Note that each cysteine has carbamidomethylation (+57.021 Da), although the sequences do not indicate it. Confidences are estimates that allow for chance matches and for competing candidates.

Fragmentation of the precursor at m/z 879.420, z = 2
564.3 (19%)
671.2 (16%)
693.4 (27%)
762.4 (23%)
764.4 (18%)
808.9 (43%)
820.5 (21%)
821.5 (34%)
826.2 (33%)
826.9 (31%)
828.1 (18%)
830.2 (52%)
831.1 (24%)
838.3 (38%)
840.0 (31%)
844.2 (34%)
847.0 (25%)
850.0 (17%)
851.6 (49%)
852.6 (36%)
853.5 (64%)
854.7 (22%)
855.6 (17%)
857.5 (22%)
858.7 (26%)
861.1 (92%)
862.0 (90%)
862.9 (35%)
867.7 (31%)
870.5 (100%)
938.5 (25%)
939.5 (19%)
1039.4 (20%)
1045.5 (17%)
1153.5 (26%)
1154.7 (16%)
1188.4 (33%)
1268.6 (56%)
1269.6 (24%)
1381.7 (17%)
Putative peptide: AYAAIDNTSSAEELFR (99%)
Formula: C76H116N20O28
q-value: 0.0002
Order not shown by the fragments: E13-R16
Peak identities: 564.3 -> y4, 693.4 -> y5, 764.4 -> y6, 851.6 -> y7, 938.5 -> y8, 1039.4 -> y9, 1153.5 -> y10, 1268.6 -> y11, 1381.7 -> y12, 762.4 -> y14^2, 844.2 -> y15^2, 820.5 -> b8, 870.5 -> precursor-H2O^2, 1154.7 -> y10 M+1, 1269.6 -> y11 M+1

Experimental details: Proteins were proteolysed with trypsin. Frag. method: CID. MS2 resolution: low (0.5 m/z tolerance).